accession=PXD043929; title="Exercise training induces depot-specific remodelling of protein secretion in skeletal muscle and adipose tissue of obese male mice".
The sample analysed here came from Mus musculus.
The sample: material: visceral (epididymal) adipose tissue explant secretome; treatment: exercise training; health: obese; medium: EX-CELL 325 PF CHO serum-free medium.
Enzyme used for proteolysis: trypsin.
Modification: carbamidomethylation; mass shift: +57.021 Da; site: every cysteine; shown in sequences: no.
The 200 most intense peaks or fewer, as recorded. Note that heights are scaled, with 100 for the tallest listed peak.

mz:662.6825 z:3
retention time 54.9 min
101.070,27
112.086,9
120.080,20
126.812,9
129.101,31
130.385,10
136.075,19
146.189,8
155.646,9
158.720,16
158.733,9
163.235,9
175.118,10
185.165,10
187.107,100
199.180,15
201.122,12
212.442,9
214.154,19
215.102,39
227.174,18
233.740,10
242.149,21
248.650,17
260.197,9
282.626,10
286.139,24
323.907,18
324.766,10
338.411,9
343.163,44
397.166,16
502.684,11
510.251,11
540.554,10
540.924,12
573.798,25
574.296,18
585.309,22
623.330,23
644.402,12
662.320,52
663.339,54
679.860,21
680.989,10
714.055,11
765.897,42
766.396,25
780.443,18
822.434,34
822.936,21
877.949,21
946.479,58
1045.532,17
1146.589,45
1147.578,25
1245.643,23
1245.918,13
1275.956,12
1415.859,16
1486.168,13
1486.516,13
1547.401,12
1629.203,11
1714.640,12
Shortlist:
1. DVQIGDIVTVGECRPLSK, probability 90%
Calculated monoisotopic mass: 1985.0252 Da
Precursor error: +0.2 ppm
Explained intensity: 53%
Cleavages seen: 8 of 17
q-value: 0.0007
Neutral mass: 1985.026 Da
Annotated peaks: 187.107 a2; 946.479 y8; 1146.589 y10; 343.163 b3; 765.897 y14^2; 215.102 b2; 822.434 y15^2; 129.101 y1-H2O; 101.070 immonium Q; 573.798 y10^2; 766.396 y14^2 13C; 286.139 internal IGD; 623.330 y11^2; 1245.643 y11; 822.936 y15^2 13C; 877.949 y16-NH3^2; 242.149 internal QI; 679.860 y12^2; 214.154 internal QI-CO; 574.296 y10^2 13C; 1045.532 y9; 201.122 internal VT; 112.086 immonium R-NH3